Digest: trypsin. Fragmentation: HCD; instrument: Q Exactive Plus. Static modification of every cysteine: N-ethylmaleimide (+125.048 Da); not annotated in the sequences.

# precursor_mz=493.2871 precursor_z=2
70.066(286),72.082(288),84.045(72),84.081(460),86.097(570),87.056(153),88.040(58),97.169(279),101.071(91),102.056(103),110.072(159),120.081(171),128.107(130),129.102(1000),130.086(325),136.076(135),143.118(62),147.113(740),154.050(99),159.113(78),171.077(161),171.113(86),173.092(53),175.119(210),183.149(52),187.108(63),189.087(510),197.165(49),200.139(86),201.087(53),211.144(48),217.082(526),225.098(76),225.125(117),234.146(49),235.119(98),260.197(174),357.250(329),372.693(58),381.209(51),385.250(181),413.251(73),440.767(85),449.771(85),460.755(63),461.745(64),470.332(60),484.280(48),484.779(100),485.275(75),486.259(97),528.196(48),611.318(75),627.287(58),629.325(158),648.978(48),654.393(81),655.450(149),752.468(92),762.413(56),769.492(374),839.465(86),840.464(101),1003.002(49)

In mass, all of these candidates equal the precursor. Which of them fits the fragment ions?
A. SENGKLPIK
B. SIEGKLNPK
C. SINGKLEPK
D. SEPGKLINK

A

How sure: 0.99
Annotated peaks:
147.113 y1
260.197 y2
357.250 y3
470.332 y4
655.450 y6
769.492 y7
385.250 y7^2+
449.771 y8^2+
217.082 b2
629.325 b6
839.465 b8
129.102 y1-H2O
130.086 y1-NH3
752.468 y7-NH3
440.767 y8-H2O^2+
611.318 b6-H2O
189.087 a2
484.280 prec-H2O^2+
484.779 prec-NH3^2+
183.149 internal-LP-CO
211.144 internal-LP
413.251 internal-NGKL
70.066 imm(P)
84.045 imm(E-H2O)
84.081 imm(K-NH3)
86.097 imm(L/I)
87.056 imm(N)
102.056 imm(E)